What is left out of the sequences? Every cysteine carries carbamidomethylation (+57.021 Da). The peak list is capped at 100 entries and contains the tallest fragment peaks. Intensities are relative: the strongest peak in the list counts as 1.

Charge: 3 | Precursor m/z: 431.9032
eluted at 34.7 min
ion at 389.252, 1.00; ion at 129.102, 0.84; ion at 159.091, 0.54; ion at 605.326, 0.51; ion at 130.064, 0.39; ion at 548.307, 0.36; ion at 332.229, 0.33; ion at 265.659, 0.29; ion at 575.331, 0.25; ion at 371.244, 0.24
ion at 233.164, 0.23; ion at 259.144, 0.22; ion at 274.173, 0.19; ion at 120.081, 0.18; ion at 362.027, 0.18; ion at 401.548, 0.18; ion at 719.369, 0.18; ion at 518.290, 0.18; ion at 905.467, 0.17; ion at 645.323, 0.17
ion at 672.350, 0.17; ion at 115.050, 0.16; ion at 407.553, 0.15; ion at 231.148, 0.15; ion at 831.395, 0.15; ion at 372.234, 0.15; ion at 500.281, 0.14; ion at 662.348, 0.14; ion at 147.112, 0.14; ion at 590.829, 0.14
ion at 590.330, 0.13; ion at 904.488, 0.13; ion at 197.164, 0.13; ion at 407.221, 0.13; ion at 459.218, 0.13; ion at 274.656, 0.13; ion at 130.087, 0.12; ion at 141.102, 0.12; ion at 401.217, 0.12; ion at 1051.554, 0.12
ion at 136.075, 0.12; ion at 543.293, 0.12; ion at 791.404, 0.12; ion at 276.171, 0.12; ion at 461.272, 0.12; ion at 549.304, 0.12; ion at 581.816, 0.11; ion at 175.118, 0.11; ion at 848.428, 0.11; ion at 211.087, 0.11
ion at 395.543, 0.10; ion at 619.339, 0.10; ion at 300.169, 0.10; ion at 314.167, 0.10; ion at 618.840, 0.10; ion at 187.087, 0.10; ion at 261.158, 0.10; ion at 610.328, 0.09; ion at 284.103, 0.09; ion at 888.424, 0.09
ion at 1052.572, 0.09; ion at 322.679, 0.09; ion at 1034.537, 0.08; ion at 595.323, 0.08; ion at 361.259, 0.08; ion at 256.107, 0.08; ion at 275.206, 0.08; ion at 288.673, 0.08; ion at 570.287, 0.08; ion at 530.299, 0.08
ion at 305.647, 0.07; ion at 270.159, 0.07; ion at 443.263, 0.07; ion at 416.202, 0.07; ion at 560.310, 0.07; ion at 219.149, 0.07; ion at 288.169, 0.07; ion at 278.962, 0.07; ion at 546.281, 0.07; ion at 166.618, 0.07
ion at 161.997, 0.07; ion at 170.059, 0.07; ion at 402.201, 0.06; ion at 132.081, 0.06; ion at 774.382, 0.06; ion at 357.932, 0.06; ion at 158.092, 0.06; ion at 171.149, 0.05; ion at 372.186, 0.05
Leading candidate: KFIWNSEK[+114.0429]K - 98%
PTMs: a diglycine remnant of ubiquitin on K8
Chemical formula: C60H92N16O16
Precursor mass error: +0.0 ppm
Cleavages seen: 7 of 8
Organism: Mus musculus
Measured neutral mass: 1292.688 Da
Peaks accounted for: b3 (389.252) | y1-18 (129.102) | Imm-W (159.091) | y4 (605.326) | b4 (575.331) | b3-18 (371.244) | b2-17 (259.144) | Imm-F (120.081) | y5 (719.369) | y3 (518.290) | b7 (905.467) | b5-17 (672.350) | b3-17 (372.234) | y3-18 (500.281) | y1 (147.112) | internal SEK[+114.0429] (459.218) | y1-17 (130.087) | b2 (276.171) | b7-17 (888.424) | a3 (361.259) | b4(2+) (288.169)

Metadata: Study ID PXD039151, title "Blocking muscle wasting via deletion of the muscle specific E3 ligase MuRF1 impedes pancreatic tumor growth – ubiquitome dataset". Source species: Mus musculus. The sample: material: tibialis anterior muscle (pooled); extract: diGly (K-ε-GG) ubiquitin remnant peptide enrichment. Digest: trypsin. Fragmentation: HCD; instrument: Orbitrap Fusion Lumos.